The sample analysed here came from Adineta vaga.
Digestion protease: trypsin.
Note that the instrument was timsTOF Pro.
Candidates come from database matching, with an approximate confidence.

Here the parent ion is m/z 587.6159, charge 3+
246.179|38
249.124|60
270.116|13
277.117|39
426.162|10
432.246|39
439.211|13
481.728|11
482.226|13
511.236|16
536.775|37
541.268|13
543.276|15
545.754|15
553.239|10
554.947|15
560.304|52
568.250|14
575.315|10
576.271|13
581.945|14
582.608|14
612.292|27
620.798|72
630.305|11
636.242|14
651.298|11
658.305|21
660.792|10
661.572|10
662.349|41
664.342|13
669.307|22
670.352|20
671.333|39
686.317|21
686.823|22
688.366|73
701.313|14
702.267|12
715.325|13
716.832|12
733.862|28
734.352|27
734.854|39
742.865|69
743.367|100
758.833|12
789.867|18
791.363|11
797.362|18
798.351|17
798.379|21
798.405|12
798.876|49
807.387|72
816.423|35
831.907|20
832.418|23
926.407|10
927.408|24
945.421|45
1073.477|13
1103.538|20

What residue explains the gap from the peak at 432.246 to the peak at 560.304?
Delta = 128.058; match: glutamine (Q) (residue mass 128.059).

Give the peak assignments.
- 246.179: y2 +VK
- 432.246: y4 +AD
- 560.304: y5 +Q
- 688.366: y6 +Q
- 816.423: y7 +Q
- 1103.538: y10 +GTE
- 620.798: y11(2+) +H
- 686.317: y12(2+) +M
- 742.865: y13(2+) +L
- 807.387: y14(2+) +E
- 277.117: b2 +FE
- 658.305: b5 +LMH
- 715.325: b6 +G
- 945.421: b8 +TE
- 1073.477: b9 +Q
- 543.276: y5-17
- 670.352: y6-18
- 671.333: y6-17
- 798.405: y7-18
- 612.292: y11-17(2+)
- 733.862: y13-18(2+)
- 734.352: y13-17(2+)
- 798.379: y14-18(2+)
- 798.876: y14-17(2+)
- 927.408: b8-18
- 249.124: a2
- 630.305: a5
- 581.945: precursor-17(3+)
- 439.211: internal-LMHG
- 511.236: internal-ELMH
- 686.823: y12(2+) 13C
- 734.854: y13-17(2+) 13C
- 743.367: y13(2+) 13C

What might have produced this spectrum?
* FELMHGTEQQQADVK (99%)

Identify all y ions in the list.
y2, y4, y5, y6, y7, y10, y11, y12, y13 and y14.

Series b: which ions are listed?
b2, b5, b6, b8 and b9.